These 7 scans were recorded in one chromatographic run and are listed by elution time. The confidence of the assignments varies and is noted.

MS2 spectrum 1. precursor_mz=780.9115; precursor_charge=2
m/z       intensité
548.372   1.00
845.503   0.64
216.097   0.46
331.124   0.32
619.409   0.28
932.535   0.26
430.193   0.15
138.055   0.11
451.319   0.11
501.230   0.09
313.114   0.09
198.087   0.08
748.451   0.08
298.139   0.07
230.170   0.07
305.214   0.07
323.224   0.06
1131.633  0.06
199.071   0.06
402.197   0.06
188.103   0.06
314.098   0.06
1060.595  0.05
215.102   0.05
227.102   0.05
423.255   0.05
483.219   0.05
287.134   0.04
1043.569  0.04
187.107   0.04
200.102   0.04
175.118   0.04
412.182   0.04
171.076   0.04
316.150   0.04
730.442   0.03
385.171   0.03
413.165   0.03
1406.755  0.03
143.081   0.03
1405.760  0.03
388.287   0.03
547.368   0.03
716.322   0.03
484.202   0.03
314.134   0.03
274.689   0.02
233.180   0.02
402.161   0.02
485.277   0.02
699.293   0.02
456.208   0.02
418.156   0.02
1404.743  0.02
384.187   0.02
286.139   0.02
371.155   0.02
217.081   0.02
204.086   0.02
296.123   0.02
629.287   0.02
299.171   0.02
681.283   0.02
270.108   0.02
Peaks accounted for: y1 at 451.319, y2 at 548.372, y3 at 619.409, y4 at 748.451, y5 at 845.503, y6 at 932.535, y7 at 1060.595, y8 at 1131.633, b2 at 216.097, b3 at 331.124, b4 at 430.193, b5 at 501.230, b6 at 629.287, b7 at 716.322, y4-18 at 730.442, y7-17 at 1043.569, b2-18 at 198.087, b2-17 at 199.071, b3-18 at 313.114, b3-17 at 314.098, b4-18 at 412.182, b4-17 at 413.165, b5-18 at 483.219, b5-17 at 484.202, b7-17 at 699.293, a2 at 188.103, a4 at 402.197, int DV-28 at 187.107, int AQ at 200.102, int DV at 215.102, int TD at 217.081, int PE at 227.102, int DVA at 286.139, int AQS at 287.134, int SPE-18 at 296.123, int PEA at 298.139, int VAQ at 299.171, int SPE at 314.134, int TDV at 316.150, int AQSP at 384.187, int SPEA at 385.171, tag ion at 305.214
Sequence: NTDVAQSPEAPK[TMTpro]
Match confidence: almost certain
Runners-up: none
Mods: a TMTpro tag on K12 | Elemental formula: C60[13C]7H110N16[15N]2O24 | Observed mass: 1559.808 Da

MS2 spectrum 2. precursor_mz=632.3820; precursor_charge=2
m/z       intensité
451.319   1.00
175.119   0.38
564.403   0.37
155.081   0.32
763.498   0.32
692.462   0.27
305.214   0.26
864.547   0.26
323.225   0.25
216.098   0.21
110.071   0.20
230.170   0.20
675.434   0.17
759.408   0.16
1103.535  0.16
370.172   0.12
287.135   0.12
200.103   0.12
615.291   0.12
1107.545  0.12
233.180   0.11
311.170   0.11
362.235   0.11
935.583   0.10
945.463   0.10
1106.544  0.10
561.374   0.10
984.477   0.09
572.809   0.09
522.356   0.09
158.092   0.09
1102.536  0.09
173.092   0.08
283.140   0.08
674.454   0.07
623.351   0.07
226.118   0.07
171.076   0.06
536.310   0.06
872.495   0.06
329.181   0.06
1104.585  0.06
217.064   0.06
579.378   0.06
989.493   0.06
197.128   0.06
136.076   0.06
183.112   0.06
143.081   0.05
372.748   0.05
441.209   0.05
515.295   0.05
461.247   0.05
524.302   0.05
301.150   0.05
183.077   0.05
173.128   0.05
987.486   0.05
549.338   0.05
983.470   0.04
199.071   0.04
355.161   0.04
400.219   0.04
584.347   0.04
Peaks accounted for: y1 at 451.319, y2 at 564.403, y3 at 692.462, y4 at 763.498, y5 at 864.547, y6 at 935.583, b3 at 329.181, b4 at 400.219, y3-18 at 674.454, y3-17 at 675.434, b2-18 at 183.112, b3-18 at 311.170, a2 at 173.128, int QAT-18 at 283.140, int SQA at 287.135, int QAT at 301.150, tag ion at 305.214
Sequence: ISQATAQIK[TMTpro]
Match confidence: almost certain
Runners-up: none
Mods: a TMTpro tag on K9 | Elemental formula: C49[13C]7H99N13[15N]2O17 | Observed mass: 1262.749 Da

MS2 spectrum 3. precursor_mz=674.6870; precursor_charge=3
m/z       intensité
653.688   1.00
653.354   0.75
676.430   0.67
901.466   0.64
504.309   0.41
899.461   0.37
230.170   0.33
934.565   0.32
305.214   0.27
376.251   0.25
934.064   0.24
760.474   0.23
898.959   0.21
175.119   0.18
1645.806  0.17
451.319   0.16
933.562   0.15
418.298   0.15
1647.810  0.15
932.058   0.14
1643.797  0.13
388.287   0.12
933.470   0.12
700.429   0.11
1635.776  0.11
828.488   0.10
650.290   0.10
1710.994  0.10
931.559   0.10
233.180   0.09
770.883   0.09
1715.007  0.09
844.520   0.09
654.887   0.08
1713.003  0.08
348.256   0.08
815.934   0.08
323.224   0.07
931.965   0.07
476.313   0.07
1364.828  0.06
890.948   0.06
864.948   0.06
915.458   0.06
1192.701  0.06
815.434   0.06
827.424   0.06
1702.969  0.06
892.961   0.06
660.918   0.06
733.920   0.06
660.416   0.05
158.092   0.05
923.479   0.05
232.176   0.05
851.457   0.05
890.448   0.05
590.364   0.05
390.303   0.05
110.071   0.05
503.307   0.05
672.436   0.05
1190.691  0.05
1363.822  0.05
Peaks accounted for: y1 at 175.119, b1 at 418.298, b5^2+ at 590.364, b6^2+ at 654.887, b8^2+ at 733.920, b9^2+ at 815.434, y1-17 at 158.092, y6-64 at 650.290, b11-18^2+ at 915.458, a1 at 390.303, parent-64^3+ at 653.354, tag ion at 305.214, parent-64^3+ iso1 at 653.688, b9^2+ iso1 at 815.934
Sequence: [TMTpro]-LAEK[TMTpro]EETGM[Dioxidation]AM[Oxidation]R
Match confidence: about even
Runners-up: none
Observed mass: 2021.039 Da

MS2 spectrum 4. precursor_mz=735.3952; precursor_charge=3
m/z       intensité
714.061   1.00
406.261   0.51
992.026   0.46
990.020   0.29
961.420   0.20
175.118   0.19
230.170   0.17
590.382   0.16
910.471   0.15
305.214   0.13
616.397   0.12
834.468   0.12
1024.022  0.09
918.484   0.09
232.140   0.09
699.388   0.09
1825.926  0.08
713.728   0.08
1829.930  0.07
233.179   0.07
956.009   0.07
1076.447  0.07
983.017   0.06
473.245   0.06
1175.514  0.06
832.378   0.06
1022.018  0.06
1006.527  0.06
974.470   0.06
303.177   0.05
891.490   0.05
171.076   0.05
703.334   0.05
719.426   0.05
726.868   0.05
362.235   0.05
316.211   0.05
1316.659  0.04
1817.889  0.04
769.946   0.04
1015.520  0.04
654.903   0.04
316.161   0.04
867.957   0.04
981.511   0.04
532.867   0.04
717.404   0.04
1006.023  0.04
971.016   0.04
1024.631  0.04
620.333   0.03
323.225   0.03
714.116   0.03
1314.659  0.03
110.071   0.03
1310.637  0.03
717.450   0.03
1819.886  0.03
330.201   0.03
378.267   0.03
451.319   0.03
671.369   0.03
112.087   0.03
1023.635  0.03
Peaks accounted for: none made
Sequence: no confident match
Observed mass: 2203.164 Da

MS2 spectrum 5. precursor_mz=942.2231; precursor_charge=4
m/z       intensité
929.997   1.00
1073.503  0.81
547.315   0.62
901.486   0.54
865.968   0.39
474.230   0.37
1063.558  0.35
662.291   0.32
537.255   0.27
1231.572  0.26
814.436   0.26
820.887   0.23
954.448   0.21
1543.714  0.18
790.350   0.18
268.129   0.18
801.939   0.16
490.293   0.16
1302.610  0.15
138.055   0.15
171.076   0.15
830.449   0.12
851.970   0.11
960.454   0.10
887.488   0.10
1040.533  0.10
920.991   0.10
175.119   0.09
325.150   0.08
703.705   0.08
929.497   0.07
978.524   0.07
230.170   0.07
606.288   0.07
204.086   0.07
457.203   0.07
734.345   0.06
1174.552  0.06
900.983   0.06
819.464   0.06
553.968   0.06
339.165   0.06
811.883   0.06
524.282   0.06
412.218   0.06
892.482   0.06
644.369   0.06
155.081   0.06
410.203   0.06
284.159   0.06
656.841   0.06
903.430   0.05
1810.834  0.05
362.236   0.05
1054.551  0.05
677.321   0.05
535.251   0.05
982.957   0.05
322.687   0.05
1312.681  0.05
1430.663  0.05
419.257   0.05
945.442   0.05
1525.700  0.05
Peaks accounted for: y1 at 175.119, y4 at 474.230, y6 at 662.291, y7 at 790.350, y8 at 903.430, y9 at 960.454, y10 at 1073.503, y10^2+ at 537.255, y11 at 1174.552, y12 at 1231.572, y13 at 1302.610, y15 at 1430.663, y16 at 1543.714, y17^2+ at 820.887, y19 at 1810.834, y20^2+ at 954.448, y21^2+ at 982.957, b1 at 362.236, b2 at 419.257, b3 at 490.293, b4 at 547.315, b5 at 644.369, b7 at 814.436, b12^2+ at 801.939, b13^2+ at 830.449, b14^2+ at 865.968, b15^2+ at 901.486, b16^2+ at 929.997, b17^2+ at 978.524, b19^2+ at 1063.558, y4-17 at 457.203, y16-18 at 1525.700, y17-18^2+ at 811.883, y20-18^2+ at 945.442, b15-18^2+ at 892.482, b16-18^2+ at 920.991, b19-18^2+ at 1054.551, int GP at 155.081, int P[Oxidation]G at 171.076, int GPP[Oxidation] at 268.129, int P[Oxidation]GL at 284.159, int GPP[Oxidation]G at 325.150, int AGPP[Oxidation] at 339.165, int PP[Oxidation]GAA at 410.203, int P[Oxidation]GLQ at 412.218, int PP[Oxidation]GPP[Oxidation]G at 535.251
Sequence: [TMTpro]-GGAGPP[Oxidation]GP[Oxidation]EGGK[TMTpro]GAAGPP[Oxidation]GPP[Oxidation]GAAGTP[Oxidation]GLQGMP[Oxidation]GER
Match confidence: more likely than not
Runners-up: none
Observed mass: 3764.863 Da

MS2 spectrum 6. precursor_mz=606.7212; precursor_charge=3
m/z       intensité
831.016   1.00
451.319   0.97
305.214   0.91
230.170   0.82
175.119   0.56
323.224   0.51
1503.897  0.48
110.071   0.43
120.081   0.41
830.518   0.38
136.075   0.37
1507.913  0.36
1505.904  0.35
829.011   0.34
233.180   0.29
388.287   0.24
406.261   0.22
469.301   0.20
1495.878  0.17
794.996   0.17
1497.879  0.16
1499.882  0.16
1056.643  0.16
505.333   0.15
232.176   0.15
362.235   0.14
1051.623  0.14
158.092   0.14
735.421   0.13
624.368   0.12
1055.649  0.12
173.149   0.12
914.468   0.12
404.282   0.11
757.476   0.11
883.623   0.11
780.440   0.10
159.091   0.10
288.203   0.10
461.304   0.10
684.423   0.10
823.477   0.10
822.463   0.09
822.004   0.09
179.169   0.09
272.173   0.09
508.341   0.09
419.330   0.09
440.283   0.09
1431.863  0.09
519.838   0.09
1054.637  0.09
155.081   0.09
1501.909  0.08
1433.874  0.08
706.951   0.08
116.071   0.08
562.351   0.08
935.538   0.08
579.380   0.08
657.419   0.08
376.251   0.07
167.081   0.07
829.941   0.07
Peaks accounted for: y1 at 451.319, y2 at 883.623, y6^2+ at 657.419, y7^2+ at 706.951, b1 at 406.261, b2 at 505.333, b4 at 735.421, b5 at 822.463, b6 at 935.538, b7^2+ at 684.423, tag ion at 305.214
Sequence: [TMTpro]-TVTQ[Deamidated]SLK[TMTpro]K[TMTpro]
Match confidence: more likely than not
Runners-up: none
Observed mass: 1817.142 Da

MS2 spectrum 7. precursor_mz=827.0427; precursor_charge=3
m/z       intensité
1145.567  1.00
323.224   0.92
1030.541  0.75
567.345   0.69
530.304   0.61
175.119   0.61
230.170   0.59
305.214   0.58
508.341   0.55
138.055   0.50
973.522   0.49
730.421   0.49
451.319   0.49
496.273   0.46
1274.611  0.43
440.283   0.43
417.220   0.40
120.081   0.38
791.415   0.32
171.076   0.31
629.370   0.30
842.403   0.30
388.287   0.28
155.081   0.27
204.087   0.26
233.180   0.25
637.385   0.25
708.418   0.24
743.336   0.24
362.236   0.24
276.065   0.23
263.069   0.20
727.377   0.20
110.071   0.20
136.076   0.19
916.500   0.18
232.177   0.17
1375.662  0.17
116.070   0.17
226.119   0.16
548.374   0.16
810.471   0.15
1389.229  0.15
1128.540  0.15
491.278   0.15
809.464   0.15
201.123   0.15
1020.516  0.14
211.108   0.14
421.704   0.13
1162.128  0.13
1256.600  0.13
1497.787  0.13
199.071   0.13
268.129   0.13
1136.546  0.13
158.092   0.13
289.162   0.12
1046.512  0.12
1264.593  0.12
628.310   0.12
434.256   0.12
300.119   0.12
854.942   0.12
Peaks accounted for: y1 at 175.119, y2 at 289.162, y3 at 417.220, y4 at 530.304, y5 at 629.370, y6 at 730.421, y7 at 916.500, y8 at 973.522, y9 at 1030.541, y10 at 1145.567, y11 at 1274.611, y12 at 1375.662, b2 at 567.345, b3 at 727.377, b4 at 842.403, y1-17 at 158.092, y10-17 at 1128.540, y11-18 at 1256.600, Y immonium at 136.076, tag ion at 305.214
Sequence: [TMTpro]-VYC[Carbamidomethyl]DM[Oxidation]N[Deamidated]TEN[Deamidated]GGWTVIQNR
Match confidence: almost certain
Runners-up: none
Mods: a TMTpro tag on the N-terminus, carbamidomethylation on C3, oxidation on M5, deamidation on N6 and deamidation on N9 | Elemental formula: C98[13C]7H160N26[15N]2O37S2 | Observed mass: 2478.106 Da

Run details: The origin of the sample is Homo sapiens. Enzyme used for proteolysis: trypsin. Instrument: Orbitrap Exploris 480 (fragmentation by HCD).